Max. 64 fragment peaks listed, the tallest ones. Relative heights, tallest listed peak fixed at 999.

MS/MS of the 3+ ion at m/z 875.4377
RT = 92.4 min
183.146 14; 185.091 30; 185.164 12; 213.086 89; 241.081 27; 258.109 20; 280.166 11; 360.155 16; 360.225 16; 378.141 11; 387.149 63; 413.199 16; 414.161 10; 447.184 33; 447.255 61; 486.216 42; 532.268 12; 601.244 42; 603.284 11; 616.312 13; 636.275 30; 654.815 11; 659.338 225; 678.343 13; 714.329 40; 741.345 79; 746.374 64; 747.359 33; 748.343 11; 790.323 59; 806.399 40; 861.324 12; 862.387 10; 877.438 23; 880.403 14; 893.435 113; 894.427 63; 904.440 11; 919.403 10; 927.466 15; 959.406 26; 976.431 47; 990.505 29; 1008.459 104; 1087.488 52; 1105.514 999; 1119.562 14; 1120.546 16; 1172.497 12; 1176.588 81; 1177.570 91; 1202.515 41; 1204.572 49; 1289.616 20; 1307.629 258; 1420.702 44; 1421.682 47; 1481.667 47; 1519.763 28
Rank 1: SKADYLQALEGMIVPDFSPDSNVK, probability 0.99
PTMs: none; Elemental formula: C116H182N28O39S; Explained intensity: 71%; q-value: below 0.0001; Organism: Sordaria macrospora; Order not fixed by the main ion series: S1-L6, L9-E10, P19-D20, N22-K24
Annotation:
1105.51 → y10
1307.63 → b12
659.34 → y6
893.44 → y8
1008.46 → y9
213.09 → internal PD
1176.59 → b11
746.37 → y7
387.15 → internal SPDS
447.26 → y4
1087.49 → y10-H2O
1204.57 → y11
1420.70 → b13
806.40 → b7
447.18 → internal PDFS
185.09 → internal SP
1519.76 → b14
877.44 → b8
1289.62 → b12-H2O
360.16 → internal PDF
360.23 → y3
1119.56 → b10
678.34 → b6
414.16 → internal PDSN

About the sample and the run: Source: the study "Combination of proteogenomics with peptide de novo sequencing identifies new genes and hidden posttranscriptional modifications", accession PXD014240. The sample is from Sordaria macrospora. Sample details: strain: R19027 (wild type); genotype: wild type; genome: PRJNA391581; material: mycelium; time: 7 days; medium: BMM liquid medium; method: trypsin digestion, pH 8. The digest was prepared with trypsin.